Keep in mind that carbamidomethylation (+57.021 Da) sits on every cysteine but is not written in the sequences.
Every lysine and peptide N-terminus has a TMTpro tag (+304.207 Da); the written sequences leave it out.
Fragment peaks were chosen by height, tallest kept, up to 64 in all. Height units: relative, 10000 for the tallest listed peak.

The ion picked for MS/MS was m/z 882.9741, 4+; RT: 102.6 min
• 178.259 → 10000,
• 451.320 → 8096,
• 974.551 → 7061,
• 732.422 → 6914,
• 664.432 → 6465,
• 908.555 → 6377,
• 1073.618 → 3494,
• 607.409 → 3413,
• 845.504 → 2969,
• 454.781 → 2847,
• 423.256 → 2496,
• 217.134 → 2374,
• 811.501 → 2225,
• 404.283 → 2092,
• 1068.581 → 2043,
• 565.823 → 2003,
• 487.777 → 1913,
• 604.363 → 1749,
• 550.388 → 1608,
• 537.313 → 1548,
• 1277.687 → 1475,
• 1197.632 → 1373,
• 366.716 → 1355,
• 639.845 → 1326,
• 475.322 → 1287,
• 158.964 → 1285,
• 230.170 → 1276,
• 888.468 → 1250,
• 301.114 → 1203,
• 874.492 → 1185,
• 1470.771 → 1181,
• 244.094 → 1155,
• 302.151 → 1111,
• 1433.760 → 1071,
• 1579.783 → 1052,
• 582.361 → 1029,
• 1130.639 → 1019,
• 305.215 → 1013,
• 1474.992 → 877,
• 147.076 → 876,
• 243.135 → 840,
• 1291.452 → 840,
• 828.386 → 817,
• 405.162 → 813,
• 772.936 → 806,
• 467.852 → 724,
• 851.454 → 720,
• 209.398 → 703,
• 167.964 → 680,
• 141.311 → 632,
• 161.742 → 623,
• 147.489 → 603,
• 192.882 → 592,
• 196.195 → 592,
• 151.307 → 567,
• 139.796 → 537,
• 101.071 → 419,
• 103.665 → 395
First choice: VAEQLEVGM(ox)VGVNEGLISSVECPFGGVK, very high
Mods: oxidation on M9 | Theoretical neutral mass: 3527.8501 Da | Precursor error: +4.9 ppm | Bonds covered: 19 of 27 | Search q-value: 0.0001 | Source protein: Succinate-semialdehyde dehydrogenase, mitochondrial (Aldh5a1, Q8BWF0) | Organism: Mus musculus
Peak labels:
451.320 → y1
974.551 → b6
732.422 → b4
664.432 → y4
908.555 → y6
1073.618 → b7
607.409 → y3
845.504 → b5
454.781 → y6++
811.501 → y5
404.283 → b1
1068.581 → y7
604.363 → b3
550.388 → y2
1277.687 → b9
1197.632 → y8
639.845 → y9-H2O++
475.322 → b2
301.114 → internal-NEG
1470.771 → y11
244.094 → internal-NE
302.151 → internal-PFG
1433.760 → b11
1130.639 → b8
305.215 → cleaved tag
243.135 → internal-LE
405.162 → internal-CPF
101.071 → Q immonium

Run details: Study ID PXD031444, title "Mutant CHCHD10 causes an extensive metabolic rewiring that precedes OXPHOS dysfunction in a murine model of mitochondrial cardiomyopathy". The sample comes from Mus musculus. Sample conditions: material: heart. Protease used: trypsin. These are HCD spectra acquired on Orbitrap Fusion Lumos.